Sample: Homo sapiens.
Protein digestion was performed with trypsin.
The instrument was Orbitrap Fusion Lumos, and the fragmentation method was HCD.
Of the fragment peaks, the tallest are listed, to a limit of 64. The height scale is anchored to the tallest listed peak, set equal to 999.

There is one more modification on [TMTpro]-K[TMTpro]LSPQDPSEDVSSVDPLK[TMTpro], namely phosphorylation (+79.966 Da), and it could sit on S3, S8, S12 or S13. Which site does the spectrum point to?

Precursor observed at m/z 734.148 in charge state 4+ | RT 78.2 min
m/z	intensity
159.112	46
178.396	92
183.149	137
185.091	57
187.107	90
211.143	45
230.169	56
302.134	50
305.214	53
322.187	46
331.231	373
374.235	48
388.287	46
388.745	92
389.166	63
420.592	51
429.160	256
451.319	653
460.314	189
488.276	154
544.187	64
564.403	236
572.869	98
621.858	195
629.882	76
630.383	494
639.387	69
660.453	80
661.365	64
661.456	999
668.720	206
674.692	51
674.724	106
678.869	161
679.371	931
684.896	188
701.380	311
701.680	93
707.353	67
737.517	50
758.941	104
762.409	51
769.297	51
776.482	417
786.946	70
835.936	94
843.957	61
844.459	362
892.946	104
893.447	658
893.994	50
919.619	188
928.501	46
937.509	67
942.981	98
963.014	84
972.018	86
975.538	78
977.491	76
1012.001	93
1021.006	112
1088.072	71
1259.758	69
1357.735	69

Looking at b5++ at 621.858, b6++ at 679.371 and b6 at 1357.735, the match is with S3, not with S8. Ion(s) b5++ at 621.858, b6++ at 679.371 and b10++ at 893.447: match for S3, no match for S12. The observation of b5++ at 621.858, b6++ at 679.371 and b10++ at 893.447 is consistent with S3 and inconsistent with S13. Assigned site S3: [TMTpro]-K[TMTpro]LS[Phospho]PQDPSEDVSSVDPLK[TMTpro].

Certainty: high
Fragment assignments:
mz,ion
661.456,y3
679.371,b6++
893.447,b10++
451.319,y1
630.383,b6-H3PO4++
776.482,y4
331.231,y3++
844.459,b10-H3PO4++
429.160,internal-DPSE
564.403,y2
621.858,b5++
460.314,b3-H3PO4++
919.619,b3-H3PO4
183.149,internal-PL-CO
1021.006,b13-H2O++
942.981,b11++
572.869,b5-H3PO4++
835.936,b9++
388.745,y4++
187.107,internal-VS
977.491,b12-H2O++
1088.072,b15-H3PO4++
786.946,b9-H3PO4++
1259.758,b6-H3PO4
1357.735,b6
937.509,b12-H3PO4++
389.166,internal-DVSS
185.091,internal-PS
305.214,intact tag
762.409,b8-H2O++
737.517,b1
893.994,b11-H3PO4++
302.134,internal-DVS
159.112,internal-VS-CO
211.143,internal-PL